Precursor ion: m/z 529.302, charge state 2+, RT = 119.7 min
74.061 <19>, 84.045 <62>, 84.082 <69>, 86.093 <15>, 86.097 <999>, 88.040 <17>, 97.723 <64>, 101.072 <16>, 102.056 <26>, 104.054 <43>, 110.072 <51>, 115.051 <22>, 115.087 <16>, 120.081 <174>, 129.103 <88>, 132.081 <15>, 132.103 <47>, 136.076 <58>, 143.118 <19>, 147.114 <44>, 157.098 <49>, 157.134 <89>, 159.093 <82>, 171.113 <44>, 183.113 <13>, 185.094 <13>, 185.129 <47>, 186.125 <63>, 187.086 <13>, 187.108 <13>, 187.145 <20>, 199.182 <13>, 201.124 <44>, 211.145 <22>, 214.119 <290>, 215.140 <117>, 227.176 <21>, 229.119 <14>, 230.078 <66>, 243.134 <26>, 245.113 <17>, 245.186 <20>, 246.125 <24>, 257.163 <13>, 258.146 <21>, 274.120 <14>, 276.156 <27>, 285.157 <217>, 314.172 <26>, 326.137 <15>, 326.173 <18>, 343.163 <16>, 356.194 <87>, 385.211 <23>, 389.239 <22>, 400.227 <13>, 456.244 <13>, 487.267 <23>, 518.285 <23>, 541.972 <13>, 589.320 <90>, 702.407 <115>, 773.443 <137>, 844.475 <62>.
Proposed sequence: (carb)-GLAAIAEIEK [good, 85%]
PTMs: carbamylation on the N-terminus | Chemical formula: C46H80N12O16 | Theoretical neutral mass: 1056.5815 Da | Matched intensity: 70% | Bonds covered: 8 of 9 | Protein match: transketolase (NEMVEDRAFT_v1g162417, A7RT86) | Taxon: Nematostella vectensis | Residues the ladder does not order: G1-L2
Interpreted peaks: imm L/I at 86.097, b2+ at 214.119, b3+ at 285.157, y7+ at 773.443, internal-EI-CO at 215.140, y6+ at 702.407, y5+ at 589.320, internal-LA-CO at 157.134, y1-H2O+ at 129.103, b4+ at 356.194, imm K-NH3 at 84.082, a2+ at 186.125, y8+ at 844.475, imm E-H2O at 84.045, internal-LA at 185.129, y1+ at 147.114, y2+ at 276.156, internal-IAE at 314.172, internal-EI at 243.134, imm E at 102.056, internal-AIAE at 385.211, y4+ at 518.285, y3+ at 389.239, y2-H2O+ at 258.146, a3+ at 257.163

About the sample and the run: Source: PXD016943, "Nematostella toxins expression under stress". Sample from Nematostella vectensis. Sample details: material: whole polyps (3 females pooled); strain: North Carolina population; treatment: control (20 °C, normal conditions). Peptides were generated by digestion with trypsin. Acquired on Q Exactive with HCD.